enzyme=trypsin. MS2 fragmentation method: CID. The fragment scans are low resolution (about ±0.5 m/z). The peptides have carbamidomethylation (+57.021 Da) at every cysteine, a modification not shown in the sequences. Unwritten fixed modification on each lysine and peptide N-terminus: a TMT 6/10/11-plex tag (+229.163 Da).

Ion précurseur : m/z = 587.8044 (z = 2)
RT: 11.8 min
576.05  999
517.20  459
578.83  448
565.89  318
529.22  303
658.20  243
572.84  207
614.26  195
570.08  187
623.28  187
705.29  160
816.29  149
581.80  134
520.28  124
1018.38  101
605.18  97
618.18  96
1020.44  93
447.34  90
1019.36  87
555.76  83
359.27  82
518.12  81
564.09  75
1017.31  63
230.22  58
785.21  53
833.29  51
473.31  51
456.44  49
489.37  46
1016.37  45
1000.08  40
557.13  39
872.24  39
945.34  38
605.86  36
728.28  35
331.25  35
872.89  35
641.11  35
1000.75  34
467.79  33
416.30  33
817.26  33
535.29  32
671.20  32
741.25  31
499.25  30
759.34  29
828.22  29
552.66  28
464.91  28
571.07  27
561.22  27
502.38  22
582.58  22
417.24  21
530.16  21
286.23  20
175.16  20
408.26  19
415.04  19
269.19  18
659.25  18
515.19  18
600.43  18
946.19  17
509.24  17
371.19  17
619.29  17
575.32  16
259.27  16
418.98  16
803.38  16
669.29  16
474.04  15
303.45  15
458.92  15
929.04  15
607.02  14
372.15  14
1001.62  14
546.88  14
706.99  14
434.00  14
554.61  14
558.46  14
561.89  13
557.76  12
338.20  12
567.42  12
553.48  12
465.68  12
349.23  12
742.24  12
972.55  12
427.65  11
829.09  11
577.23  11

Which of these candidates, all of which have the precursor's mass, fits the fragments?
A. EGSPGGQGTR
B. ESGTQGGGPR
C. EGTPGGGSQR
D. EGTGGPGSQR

C
b and y ions that find a matching peak: 11 for A, 7 for B, 17 for C and 14 for D.

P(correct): 99%
Labelled peaks: [(447.34, "y4"), (561.22, "y6"), (658.20, "y7"), (759.34, "y8"), (816.29, "y9"), (359.27, "b1"), (416.30, "b2"), (517.20, "b3"), (614.26, "b4"), (671.20, "b5"), (728.28, "b6"), (785.21, "b7"), (872.24, "b8"), (741.25, "y8-H2O"), (499.25, "b3-H2O"), (331.25, "a1"), (489.37, "a3"), (578.83, "precursor-H2O^2"), (518.12, "b3+i"), (659.25, "y7+i"), (817.26, "y9+i")]